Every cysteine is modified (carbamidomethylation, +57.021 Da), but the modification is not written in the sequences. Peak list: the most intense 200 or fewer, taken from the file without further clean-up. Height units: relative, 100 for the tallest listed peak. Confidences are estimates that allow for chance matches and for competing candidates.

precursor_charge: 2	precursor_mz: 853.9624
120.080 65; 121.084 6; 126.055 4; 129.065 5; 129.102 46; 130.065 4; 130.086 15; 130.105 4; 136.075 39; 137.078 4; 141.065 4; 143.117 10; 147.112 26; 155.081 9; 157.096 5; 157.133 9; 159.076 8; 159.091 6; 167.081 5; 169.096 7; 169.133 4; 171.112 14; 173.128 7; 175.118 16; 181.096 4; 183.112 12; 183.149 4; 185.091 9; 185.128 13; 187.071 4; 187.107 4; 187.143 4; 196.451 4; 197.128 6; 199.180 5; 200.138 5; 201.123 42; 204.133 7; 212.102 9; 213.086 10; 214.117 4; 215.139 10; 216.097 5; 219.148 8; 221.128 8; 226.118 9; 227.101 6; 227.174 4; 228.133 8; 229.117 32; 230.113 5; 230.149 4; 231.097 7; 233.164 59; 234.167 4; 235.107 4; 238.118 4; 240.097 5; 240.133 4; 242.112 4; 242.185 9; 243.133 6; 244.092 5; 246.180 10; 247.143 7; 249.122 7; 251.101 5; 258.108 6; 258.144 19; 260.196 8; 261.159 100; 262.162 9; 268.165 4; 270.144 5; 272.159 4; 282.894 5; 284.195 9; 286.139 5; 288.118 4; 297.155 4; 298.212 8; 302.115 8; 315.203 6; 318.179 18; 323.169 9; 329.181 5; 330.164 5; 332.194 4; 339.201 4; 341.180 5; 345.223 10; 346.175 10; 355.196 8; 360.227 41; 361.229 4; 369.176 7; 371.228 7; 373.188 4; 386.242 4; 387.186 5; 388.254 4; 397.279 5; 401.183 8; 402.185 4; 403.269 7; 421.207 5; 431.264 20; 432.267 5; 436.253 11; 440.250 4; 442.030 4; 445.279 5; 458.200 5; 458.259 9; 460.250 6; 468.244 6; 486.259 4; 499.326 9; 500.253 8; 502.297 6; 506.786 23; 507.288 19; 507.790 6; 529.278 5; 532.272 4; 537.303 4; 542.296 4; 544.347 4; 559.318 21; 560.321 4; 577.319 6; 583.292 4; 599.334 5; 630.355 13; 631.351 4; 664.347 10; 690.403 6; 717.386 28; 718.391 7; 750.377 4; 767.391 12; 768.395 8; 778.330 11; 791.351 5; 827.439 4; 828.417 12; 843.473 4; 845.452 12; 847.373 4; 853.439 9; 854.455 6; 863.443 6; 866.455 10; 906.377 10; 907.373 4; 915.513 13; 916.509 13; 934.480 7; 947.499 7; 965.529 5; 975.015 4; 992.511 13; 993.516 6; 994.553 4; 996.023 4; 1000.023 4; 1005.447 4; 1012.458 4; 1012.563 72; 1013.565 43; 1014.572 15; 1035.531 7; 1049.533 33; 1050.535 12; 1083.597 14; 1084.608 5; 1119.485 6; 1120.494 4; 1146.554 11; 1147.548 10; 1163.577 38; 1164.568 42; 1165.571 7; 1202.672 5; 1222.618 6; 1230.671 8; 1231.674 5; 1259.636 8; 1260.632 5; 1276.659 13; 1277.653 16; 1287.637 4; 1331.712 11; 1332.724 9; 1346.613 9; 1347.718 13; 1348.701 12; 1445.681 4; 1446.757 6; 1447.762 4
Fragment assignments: 120.080 (immonium F), 121.084 (immonium F iso1), 129.102 (y(1)-18), 130.086 (y(1)-17), 130.105 (y(1)-18 iso1), 147.112 (y(1)), 216.097 (SAG internal), 233.164 (a(2)), 234.167 (a(2) iso1), 242.185 (y(2)-18), 260.196 (y(2)), 261.159 (b(2)), 262.162 (b(2) iso1), 284.195 (VAL internal), 318.179 (FVA internal), 360.227 (b(3)), 361.229 (b(3) iso1), 371.228 (y(3)-17), 388.254 (y(3)), 403.269 (a(4)), 431.264 (b(4)), 432.267 (b(4) iso1), 502.297 (y(4)), 542.296 (y(5)-17), 544.347 (b(5)), 559.318 (y(5)), 560.321 (y(5) iso1), 630.355 (y(6)), 717.386 (y(7)), 718.391 (y(7) iso1), 827.439 (y(8)-18), 828.417 (y(8)-17), 845.452 (y(8)), 992.511 (y(9)), 993.516 (y(9) iso1), 1049.533 (y(10)), 1050.535 (y(10) iso1), 1146.554 (y(11)-17), 1147.548 (y(11)-17 iso1), 1163.577 (y(11)), 1259.636 (y(12)-17), 1260.632 (y(12)-17 iso1), 1276.659 (y(12)), 1277.653 (y(12) iso1), 1446.757 (y(14)), 1447.762 (y(14) iso1)
Sequence: LFVALNGFQSAGNQLK
Confidence: confident
PTMs: none
Calculated monoisotopic mass: 1705.9152 Da
Mass error: -2.9 ppm
Explained intensity: 37%
Protein: Very long-chain specific acyl-CoA dehydrogenase, mitochondrial (ACADVL, A0A671W870)
Observed mass: 1705.910 Da
Order taken from the database: L1-F2
Apparently also in the isolation window: VETGVLKPGM[+15.9949]VVTFAPPQLTTEVK, 3+, precursor 853.14. Ions: 229.117 (b(2)), 246.180 (y(2)), 330.164 (b(3)), 387.186 (b(4)), 577.319 (y(5)), 599.334 (b(6)), 690.403 (y(6)), 915.513 (y(8)), 1012.563 (y(9)), 1083.597 (y(10)), 1230.671 (y(11)), 1331.712 (y(12))

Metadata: Organism(s): Sparus aurata. The sample: material: skin mucus; treatment: hypoxia. The protein sample was treated with trypsin for digestion. Run on Q Exactive.